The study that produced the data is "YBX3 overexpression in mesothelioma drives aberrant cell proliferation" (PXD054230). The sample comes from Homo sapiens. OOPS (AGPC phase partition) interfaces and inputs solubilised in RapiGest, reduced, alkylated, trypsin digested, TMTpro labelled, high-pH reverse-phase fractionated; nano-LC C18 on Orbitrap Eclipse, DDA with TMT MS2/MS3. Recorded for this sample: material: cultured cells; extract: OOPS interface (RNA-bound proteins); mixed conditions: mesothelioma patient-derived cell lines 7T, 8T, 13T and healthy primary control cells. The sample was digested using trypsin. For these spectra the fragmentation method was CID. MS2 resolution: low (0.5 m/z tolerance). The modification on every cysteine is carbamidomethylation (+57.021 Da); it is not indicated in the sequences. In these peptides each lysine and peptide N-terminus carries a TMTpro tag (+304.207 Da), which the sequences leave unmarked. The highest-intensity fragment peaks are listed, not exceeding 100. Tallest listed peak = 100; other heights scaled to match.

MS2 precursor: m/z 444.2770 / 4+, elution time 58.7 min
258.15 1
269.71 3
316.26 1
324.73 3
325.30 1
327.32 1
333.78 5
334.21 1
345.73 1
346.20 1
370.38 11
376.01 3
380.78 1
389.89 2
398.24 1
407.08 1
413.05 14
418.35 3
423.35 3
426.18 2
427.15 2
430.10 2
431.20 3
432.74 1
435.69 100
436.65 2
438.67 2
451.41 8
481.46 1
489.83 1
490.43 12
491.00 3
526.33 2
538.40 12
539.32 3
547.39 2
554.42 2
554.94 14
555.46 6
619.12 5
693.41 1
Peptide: IEKEQSK
Confidence in the match: 0.99
Next best: none in contention
Modifications: only the fixed ones; Chemical formula: C60[13C]21H139N13[15N]6O23; Share of listed intensity explained: 28%; Bonds covered: 6 of 6; Measured neutral mass: 1773.079 Da; Residues whose order the peaks leave open: none
Fragment assignments: 451.41 (y1) | 538.40 (y2) | 269.71 (y2++) | 333.78 (y3++) | 418.35 (b1) | 547.39 (b2) | 490.43 (b3++) | 554.94 (b4++) | 619.12 (b5++) | 539.32 (y2 isotope)